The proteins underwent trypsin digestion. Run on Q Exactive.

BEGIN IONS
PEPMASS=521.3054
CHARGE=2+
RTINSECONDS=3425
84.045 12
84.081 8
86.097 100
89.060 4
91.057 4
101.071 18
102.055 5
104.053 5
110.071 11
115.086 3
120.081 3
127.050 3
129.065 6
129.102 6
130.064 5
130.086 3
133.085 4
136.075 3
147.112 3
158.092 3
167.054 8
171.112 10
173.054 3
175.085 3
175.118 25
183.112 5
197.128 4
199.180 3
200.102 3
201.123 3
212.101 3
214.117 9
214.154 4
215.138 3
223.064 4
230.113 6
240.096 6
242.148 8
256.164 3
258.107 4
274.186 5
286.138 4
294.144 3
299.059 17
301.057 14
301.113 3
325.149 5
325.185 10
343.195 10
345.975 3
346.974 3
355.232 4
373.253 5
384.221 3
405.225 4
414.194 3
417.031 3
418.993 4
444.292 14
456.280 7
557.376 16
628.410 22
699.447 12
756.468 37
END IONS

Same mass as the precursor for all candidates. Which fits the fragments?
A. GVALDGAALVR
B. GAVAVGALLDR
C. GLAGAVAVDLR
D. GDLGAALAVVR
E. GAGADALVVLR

D, that is, GDLGAALAVVR.

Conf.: 99%
Fragment assignments: y1 175.118; y2 274.186; y3 373.253; y4 444.292; y5 557.376; y6 628.410; y7 699.447; y8 756.468; b2 173.054; b3 286.138; b5 414.194; y1-NH3 158.092; b4-H2O 325.149; int GA-CO 101.071; int GA 129.065; int LG 171.112; int GAA 200.102; int LGA 242.148; int AAL 256.164; int ALAV 355.232; L/I immonium 86.097